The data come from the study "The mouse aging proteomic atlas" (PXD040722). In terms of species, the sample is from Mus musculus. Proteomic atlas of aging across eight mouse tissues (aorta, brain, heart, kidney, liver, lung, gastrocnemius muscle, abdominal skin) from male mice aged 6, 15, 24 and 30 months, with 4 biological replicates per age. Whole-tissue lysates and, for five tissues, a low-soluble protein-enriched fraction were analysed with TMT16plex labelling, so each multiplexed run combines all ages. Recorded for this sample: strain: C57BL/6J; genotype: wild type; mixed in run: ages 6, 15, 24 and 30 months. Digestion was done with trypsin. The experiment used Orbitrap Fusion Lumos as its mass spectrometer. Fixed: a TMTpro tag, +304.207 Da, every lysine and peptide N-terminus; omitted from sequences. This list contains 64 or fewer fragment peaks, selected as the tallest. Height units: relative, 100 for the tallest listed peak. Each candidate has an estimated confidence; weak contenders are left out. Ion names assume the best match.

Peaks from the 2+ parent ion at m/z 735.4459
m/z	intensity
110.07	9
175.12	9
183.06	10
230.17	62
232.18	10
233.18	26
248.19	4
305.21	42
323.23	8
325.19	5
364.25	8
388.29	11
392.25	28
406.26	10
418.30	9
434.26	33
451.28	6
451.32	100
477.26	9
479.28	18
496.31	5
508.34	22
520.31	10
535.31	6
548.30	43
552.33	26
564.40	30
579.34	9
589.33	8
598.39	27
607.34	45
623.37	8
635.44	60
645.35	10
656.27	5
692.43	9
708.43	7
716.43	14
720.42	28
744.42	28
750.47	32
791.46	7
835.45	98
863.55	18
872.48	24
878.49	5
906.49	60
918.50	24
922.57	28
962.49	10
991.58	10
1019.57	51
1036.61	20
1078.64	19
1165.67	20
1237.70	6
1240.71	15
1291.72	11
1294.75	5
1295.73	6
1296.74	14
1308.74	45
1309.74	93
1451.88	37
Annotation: 451.32 (y1 +K); 564.40 (y2 +L); 635.44 (y3 +A); 750.47 (y4 +D); 863.55 (y5 +L); 496.31 (y6^2 +Q); 1078.64 (y7 +S); 392.25 (b1 +S); 479.28 (b2 +S); 607.34 (b3 +Q); 720.42 (b4 +L); 835.45 (b5 +D); 906.49 (b6 +A); 1019.57 (b7 +L); 589.33 (b3-H2O); 364.25 (a1); 451.28 (a2); 579.34 (a3); 692.43 (a4); 878.49 (a6); 991.58 (a7); 305.21 (cleaved tag)
Putative peptide: SSQLDALK
Estimated confidence: 0.99
Mods: only the fixed ones | Formula: C52[13C]14H114N12[15N]4O20 | Precursor error: +1.8 ppm | Matched intensity: 47% | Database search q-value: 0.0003 | Protein: Endoplasmic reticulum metallopeptidase 1 (Ermp1, Q3UVK0) | Position in protein: 870-877 | Order taken from the database: none